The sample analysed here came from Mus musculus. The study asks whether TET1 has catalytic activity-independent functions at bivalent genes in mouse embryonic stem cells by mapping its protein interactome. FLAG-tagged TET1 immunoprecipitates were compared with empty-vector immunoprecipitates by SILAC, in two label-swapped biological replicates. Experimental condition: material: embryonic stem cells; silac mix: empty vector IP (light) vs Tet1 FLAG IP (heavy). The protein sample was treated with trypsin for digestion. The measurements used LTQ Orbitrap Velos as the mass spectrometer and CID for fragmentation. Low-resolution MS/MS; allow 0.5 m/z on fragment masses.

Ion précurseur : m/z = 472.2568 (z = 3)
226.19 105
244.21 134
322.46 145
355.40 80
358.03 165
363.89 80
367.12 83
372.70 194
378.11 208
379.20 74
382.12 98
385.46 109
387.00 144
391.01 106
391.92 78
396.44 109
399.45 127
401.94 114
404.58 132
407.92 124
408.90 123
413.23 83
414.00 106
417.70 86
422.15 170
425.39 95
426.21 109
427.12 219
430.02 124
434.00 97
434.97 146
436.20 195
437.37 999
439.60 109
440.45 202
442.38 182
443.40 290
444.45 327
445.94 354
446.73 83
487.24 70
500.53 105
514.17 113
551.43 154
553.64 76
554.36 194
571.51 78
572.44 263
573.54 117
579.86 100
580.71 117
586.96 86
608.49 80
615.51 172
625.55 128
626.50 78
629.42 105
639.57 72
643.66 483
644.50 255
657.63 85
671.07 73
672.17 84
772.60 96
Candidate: (cam)-KKAEEEAEAKPK
Posterior probability: 0.55
Also possible: K(cam)KAEEEAEAKPK (0.20); KK(cam)AEEEAEAKPK (0.05)
The peaks do not settle the modification site.
Measured neutral mass: 1413.749 Da
Peak assignments (top candidate): 244.21 y(2), 322.46 y(6) 2+ or b(5) 2+, 355.40 y(3)-NH3, 385.46 b(3), 387.00 y(7) 2+ or b(6) 2+, 443.40 y(4), 551.43 y(10) 2+, 572.44 y(5), 573.54 y(5) iso1, 615.51 y(11) 2+ or a(5), 643.66 y(6) or b(5), 772.60 y(7) or b(6)